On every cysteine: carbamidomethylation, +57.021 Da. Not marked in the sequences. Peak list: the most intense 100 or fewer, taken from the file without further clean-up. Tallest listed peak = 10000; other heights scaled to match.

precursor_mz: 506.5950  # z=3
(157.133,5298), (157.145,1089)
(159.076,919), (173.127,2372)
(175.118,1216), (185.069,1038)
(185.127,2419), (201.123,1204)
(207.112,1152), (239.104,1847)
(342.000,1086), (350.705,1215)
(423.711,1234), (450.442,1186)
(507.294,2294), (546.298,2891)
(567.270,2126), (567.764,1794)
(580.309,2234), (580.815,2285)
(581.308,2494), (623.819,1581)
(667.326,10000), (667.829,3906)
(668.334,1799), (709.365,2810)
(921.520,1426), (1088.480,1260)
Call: ALSLEGTHYGNISR, 0.99
Theoretical neutral mass: 1516.7634 Da
Intensity explained: 64%
Backbone bonds with an ion: 7 of 13
Residues whose order the peaks leave open: A1-L2, E5-T7, G10-S13
Matched peaks: y1 (175.12), y5 (546.30), y6 (709.37), y7(2+) (423.71), y10(2+) (567.27), y11(2+) (623.82), y12(2+) (667.33), b2 (185.13), a2 (157.13), internal GT (159.08), internal LS-28 (173.13), internal LS (201.12), y12(2+)+i (667.83), y12(2+)+2i (668.33)

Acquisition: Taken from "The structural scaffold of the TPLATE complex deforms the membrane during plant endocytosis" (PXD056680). The sample was sourced from Arabidopsis thaliana. The enzyme used for digestion was trypsin.